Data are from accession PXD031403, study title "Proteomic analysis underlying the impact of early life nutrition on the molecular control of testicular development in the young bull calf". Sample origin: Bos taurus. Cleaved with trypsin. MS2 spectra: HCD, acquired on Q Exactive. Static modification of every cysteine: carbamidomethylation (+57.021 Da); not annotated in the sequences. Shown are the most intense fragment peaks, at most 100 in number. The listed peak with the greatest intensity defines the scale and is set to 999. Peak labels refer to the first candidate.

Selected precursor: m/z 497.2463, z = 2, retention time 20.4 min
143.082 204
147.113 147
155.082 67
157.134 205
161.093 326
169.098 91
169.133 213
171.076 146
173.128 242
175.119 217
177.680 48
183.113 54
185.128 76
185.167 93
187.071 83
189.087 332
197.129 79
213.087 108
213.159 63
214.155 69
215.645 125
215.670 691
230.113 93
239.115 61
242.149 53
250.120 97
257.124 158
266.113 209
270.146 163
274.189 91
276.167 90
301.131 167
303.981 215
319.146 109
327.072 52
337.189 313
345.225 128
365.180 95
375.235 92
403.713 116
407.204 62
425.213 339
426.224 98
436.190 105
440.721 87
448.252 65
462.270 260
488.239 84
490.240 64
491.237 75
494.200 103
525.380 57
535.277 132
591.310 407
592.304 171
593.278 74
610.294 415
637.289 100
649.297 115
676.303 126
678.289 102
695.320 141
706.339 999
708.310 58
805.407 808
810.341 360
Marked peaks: y6 (706.339), y7 (805.407), y5 (591.310), b2 (189.087), a2 (161.093), y4 (462.270), y1 (175.119), b3-H2O (270.146), b2-H2O (171.076), y3 (375.235), y2 (276.167), parent-H2O(2+) (488.239)
Likeliest peptide: STVDESVTR
Chance of being right: 99%
Next best: none
Mods: none
Formula: C39H68N12O18
Precursor mass error: +0.6 ppm
Share of listed intensity explained: 34%
Bonds covered: 7 of 8
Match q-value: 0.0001
Neutral mass: 992.478 Da
Order taken from the database: S1-T2